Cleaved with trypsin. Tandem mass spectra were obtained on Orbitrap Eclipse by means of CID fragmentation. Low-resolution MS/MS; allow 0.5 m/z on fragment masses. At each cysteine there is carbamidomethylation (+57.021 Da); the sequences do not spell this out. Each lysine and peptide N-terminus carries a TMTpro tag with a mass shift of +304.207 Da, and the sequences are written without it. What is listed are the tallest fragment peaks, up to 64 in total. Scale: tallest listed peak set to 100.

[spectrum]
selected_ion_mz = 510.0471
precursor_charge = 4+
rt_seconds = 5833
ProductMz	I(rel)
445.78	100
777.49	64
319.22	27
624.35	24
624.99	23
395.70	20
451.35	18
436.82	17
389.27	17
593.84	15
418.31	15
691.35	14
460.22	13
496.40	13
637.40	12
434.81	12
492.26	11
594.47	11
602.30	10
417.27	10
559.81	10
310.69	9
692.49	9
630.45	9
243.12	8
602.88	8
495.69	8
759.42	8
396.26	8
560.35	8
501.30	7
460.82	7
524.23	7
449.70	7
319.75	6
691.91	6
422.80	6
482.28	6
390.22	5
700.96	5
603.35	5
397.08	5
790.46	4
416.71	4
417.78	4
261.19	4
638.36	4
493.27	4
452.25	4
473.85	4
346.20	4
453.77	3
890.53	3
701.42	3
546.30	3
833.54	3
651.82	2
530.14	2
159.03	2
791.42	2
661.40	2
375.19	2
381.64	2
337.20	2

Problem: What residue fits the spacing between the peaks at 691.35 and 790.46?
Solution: The spacing comes out at 99.11. That corresponds to valine (V), residue mass 99.07.

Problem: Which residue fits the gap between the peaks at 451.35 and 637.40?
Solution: The step is 186.05; tryptophan (W) has residue mass 186.08 and matches it.

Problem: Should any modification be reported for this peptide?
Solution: Nope.

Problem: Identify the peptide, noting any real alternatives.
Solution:
1. AEWVEATLPVWK	0.99

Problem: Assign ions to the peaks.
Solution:
- 451.35: y1+ +K
- 637.40: y2+ +W
- 319.22: y2++
- 833.54: y4+ +PV
- 417.27: y4++
- 559.81: y7++ +ATL
- 624.35: y8++ +E
- 691.35: b3+ +AEW
- 790.46: b4+ +V
- 495.69: b6++ +EA
- 546.30: b7++ +T
- 602.88: b8++ +L
- 700.96: b10++ +PV
- 593.84: b8-H2O++
- 159.03: imm. W
- 452.25: y1+ 13C
- 638.36: y2+ 13C
- 791.42: b4+ 13C

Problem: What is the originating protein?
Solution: Collagen alpha 1(I) chain (KY5_5320c, A0A291QFK4), residues 162 to 173.

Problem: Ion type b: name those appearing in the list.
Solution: b3, b4, b6, b7, b8 and b10.